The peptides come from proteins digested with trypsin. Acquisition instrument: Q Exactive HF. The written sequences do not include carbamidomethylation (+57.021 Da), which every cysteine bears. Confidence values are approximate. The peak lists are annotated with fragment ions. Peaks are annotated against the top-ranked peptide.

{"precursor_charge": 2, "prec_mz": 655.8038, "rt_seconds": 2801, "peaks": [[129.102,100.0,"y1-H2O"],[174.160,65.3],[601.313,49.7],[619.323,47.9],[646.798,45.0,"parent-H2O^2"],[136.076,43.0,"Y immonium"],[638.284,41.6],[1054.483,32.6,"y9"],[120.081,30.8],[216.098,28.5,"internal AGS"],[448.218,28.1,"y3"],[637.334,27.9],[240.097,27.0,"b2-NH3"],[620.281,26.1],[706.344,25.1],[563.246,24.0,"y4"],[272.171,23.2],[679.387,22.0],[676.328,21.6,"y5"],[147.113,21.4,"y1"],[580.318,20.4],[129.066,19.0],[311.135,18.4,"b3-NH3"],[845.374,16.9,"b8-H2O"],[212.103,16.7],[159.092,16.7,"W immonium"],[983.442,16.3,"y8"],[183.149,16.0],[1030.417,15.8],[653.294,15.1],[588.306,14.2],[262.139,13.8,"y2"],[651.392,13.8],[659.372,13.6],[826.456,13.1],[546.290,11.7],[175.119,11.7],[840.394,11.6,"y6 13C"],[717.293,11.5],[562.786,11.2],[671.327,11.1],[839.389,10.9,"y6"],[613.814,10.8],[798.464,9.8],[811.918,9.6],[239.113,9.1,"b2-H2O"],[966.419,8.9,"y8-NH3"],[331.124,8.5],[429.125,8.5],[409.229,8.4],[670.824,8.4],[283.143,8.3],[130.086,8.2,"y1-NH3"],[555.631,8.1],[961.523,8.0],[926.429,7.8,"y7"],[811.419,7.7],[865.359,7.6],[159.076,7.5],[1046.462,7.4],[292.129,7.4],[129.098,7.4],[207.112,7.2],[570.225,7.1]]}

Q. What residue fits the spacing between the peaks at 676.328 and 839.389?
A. Subtraction gives 163.061, which matches the residue mass of tyrosine (Y) (163.063).

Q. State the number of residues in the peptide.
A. Residues: 11.

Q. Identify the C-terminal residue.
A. Residue: lysine (K).

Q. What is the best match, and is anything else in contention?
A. QQAGSYIDWDK
Chance of being right: 99%

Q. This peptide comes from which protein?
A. Fructose permease IID component (LPJSA22_00590, A0A151G8Y6, Lactiplantibacillus plantarum), residues 221 to 231.

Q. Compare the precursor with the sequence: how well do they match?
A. theoretical_mz=655.8042; error=-0.6 ppm.

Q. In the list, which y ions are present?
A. y1, y2, y3, y4, y5, y6, y7, y8 and y9.